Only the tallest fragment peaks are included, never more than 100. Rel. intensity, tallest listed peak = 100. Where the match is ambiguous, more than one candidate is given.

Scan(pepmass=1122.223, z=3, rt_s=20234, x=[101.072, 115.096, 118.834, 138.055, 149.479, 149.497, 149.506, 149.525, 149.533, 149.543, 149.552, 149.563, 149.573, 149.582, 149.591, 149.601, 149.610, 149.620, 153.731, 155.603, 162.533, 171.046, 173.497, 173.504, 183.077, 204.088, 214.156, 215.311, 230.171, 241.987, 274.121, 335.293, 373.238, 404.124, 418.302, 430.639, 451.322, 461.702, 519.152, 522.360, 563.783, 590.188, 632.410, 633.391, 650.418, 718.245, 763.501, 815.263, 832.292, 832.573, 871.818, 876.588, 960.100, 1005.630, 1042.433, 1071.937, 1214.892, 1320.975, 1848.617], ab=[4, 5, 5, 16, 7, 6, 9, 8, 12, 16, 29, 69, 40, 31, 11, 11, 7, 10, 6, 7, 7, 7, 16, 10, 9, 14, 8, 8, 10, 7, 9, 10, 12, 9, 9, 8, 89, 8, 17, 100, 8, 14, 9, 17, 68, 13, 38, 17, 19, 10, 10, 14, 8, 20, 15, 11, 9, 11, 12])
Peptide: C(cam)DQDAQNPLSAGLQGAC(cam)LMETVELLQAK(tmtpro) (confidence 90%)
Chemical formula: C134[13C]7H235N37[15N]2O49S3
Explained intensity: 47%
Backbone bonds with an ion: 12 of 27
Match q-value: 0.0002
Species: Mus musculus
Observed mass: 3363.647 Da
Fragment ions:
451.322: y1
522.360: y2
650.418: y3
763.501: y4
876.588: y5
1005.630: y6
404.124: b3
519.152: b4
590.188: b5
718.245: b6
832.292: b7
1042.433: b9
632.410: y3-H2O
633.391: y3-NH3
815.263: b7-NH3
274.121: internal-C(cam)L
101.072: Imm-Q

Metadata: The analysed material came from Mus musculus. Cleavage enzyme: trypsin. Note that the data were acquired on Orbitrap Fusion with HCD fragmentation.